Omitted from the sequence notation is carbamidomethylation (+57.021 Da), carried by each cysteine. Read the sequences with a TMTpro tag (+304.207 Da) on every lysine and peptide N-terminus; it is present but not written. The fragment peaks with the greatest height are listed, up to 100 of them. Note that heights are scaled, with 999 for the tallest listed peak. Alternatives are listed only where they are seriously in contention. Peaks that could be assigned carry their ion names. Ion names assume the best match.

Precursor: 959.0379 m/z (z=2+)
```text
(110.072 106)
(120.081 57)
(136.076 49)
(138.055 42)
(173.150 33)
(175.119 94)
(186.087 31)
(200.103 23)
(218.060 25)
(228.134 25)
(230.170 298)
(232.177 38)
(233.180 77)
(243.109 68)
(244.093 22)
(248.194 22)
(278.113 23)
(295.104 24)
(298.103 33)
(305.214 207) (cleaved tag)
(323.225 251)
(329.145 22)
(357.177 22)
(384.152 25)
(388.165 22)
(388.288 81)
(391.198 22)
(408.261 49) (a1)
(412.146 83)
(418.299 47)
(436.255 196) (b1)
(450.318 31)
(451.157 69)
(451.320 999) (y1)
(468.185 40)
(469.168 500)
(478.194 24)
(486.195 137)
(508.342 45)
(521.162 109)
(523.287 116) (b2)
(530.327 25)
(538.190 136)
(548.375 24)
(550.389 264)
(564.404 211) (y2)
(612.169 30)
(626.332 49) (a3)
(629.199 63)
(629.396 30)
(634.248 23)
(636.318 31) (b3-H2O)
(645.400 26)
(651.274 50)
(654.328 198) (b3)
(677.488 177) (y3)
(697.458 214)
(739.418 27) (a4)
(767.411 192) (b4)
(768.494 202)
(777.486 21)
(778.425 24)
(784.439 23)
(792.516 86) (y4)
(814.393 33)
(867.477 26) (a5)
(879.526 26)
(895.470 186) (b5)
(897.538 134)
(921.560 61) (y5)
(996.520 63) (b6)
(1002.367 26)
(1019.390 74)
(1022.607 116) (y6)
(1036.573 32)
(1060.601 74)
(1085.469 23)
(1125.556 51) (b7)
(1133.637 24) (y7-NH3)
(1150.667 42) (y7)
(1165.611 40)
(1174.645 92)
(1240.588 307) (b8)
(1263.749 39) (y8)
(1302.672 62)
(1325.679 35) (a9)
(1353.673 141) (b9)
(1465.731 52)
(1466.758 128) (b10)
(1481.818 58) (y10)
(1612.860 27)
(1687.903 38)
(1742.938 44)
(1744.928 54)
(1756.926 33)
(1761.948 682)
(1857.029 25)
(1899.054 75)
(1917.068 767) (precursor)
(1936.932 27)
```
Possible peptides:
  MSMLQTEDIIK (99%)
Molecular formula: C71[13C]14H147N15[15N]4O25S2; Error: +0.2 ppm; Bond coverage: 10 of 10; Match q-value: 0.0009; Protein match: Delta(3,5)-Delta(2,4)-dienoyl-CoA isomerase, mitochondrial (ECH1, A0A9F5J3F1); Protein's organism: Python bivittatus; Observed mass: 1916.061 Da; Termini: one end was not made by the enzyme; Stretches of unproven order: none

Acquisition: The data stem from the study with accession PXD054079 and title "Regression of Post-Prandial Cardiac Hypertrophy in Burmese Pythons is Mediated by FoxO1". This sample is of Python bivittatus origin. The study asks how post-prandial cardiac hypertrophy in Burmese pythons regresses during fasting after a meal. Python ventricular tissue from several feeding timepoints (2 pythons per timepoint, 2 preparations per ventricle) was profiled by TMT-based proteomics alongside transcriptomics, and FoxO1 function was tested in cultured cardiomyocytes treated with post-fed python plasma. The sample: material: heart ventricle tissue; mixed: pooled feeding timepoints (TMT multiplex). The digesting enzyme was trypsin. The data come from Q Exactive HF-X. Fragments with a clear isotope pattern were recalculated as singly charged ions.